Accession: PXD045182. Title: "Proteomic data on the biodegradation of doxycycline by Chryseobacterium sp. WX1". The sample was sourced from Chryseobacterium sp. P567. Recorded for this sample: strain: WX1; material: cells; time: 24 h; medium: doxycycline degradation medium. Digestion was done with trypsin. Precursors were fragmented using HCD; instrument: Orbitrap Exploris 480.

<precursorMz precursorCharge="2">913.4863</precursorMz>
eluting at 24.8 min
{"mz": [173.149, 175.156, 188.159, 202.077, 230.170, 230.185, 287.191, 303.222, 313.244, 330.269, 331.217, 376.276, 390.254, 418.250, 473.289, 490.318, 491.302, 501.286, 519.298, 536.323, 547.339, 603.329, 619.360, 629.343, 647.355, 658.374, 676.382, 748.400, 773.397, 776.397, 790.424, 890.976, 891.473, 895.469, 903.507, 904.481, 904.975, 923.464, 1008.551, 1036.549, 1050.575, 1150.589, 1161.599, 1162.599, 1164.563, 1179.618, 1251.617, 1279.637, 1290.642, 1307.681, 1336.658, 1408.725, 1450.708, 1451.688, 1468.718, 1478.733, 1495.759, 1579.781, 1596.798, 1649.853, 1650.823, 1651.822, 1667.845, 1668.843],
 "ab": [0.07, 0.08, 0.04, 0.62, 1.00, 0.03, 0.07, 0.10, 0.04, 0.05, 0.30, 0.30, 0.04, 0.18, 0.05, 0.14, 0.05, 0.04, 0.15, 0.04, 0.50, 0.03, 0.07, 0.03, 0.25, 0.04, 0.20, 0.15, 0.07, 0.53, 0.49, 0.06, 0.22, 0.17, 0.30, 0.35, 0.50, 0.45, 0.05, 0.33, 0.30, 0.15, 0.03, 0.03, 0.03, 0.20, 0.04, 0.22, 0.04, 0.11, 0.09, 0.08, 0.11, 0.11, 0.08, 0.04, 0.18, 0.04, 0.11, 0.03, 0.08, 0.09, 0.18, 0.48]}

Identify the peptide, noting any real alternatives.
[+229.1629]-TSTQEFINEGNK[+229.1629] (confident)

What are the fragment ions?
[(230.17, "whole tag"), (303.22, "a1+"), (331.22, "b1+"), (376.28, "y1+"), (390.25, "a2+"), (418.25, "b2+"), (473.29, "y2-NH3+"), (490.32, "y2+"), (491.30, "a3+"), (501.29, "b3-H2O+"), (519.30, "b3+"), (547.34, "y3+"), (619.36, "a4+"), (629.34, "b4-H2O+"), (647.36, "b4+"), (658.37, "y4-H2O+"), (676.38, "y4+"), (748.40, "a5+"), (773.40, "y5-NH3+"), (776.40, "b5+"), (790.42, "y5+"), (895.47, "a6+"), (903.51, "y6+"), (904.48, "p-H2O++"), (904.98, "p-NH3++"), (923.46, "b6+"), (1008.55, "a7+"), (1036.55, "b7+"), (1050.58, "y7+"), (1150.59, "b8+"), (1161.60, "y8-H2O+"), (1162.60, "y8-NH3+"), (1179.62, "y8+"), (1279.64, "b9+"), (1290.64, "y9-NH3+"), (1307.68, "y9+"), (1336.66, "b10+"), (1408.73, "y10+"), (1450.71, "b11+"), (1478.73, "y11-NH3+"), (1495.76, "y11+")]

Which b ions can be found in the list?
b1, b2, b3, b4, b5, b6, b7, b8, b9, b10 and b11.